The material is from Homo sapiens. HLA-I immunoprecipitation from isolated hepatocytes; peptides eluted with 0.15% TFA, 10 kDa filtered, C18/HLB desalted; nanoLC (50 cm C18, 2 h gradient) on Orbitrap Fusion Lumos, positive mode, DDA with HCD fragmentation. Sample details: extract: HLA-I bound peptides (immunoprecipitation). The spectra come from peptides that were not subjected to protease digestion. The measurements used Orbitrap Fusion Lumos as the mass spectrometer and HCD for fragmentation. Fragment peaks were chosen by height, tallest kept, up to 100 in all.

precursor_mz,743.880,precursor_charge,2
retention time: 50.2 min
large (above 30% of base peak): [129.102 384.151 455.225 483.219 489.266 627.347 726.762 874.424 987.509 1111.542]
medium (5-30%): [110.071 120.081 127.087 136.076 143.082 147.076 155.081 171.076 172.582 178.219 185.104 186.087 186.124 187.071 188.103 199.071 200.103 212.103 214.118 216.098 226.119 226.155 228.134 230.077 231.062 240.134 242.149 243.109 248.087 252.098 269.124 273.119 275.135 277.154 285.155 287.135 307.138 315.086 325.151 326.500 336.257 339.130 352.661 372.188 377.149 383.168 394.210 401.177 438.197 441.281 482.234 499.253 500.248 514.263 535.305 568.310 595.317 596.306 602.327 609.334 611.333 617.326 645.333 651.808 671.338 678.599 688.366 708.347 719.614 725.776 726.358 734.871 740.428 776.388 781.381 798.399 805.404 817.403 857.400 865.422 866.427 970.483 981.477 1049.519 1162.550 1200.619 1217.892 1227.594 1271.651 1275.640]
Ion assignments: 248.087 (y2 +ND) | 489.266 (y4 +KL) | 617.326 (y5 +Q) | 688.366 (y6 +A) | 817.403 (y7 +E) | 874.424 (y8 +G) | 987.509 (y9 +L) | 1200.619 (y11 +NV) | 1271.651 (y12 +A) | 216.098 (b2 +QS) | 287.135 (b3 +A) | 401.177 (b4 +N) | 500.248 (b5 +V) | 230.077 (y2-H2O) | 231.062 (y2-NH3) | 671.338 (y6-NH3) | 857.400 (y8-NH3) | 970.483 (y9-NH3) | 199.071 (b2-NH3) | 269.124 (b3-H2O) | 383.168 (b4-H2O) | 384.151 (b4-NH3) | 482.234 (b5-H2O) | 483.219 (b5-NH3) | 595.317 (b6-H2O) | 596.306 (b6-NH3) | 781.381 (b8-H2O) | 611.333 (b12-H2O^2+) | 188.103 (a2) | 734.871 (p-H2O^2+) | 273.119 (internal SAN) | 285.155 (internal ANV) | 372.188 (internal SANV) | 441.281 (internal AQKL)
Best candidate: QSANVLGEAQKLND (secure)
PTMs: none; Molecular formula: C61H103N19O24; Matched intensity: 40%; Cleavages seen: 10 of 13; Source protein: Immunoglobulin G-binding protein A (spa, P38507); Species: Staphylococcus aureus; Precursor neutral mass: 1485.745 Da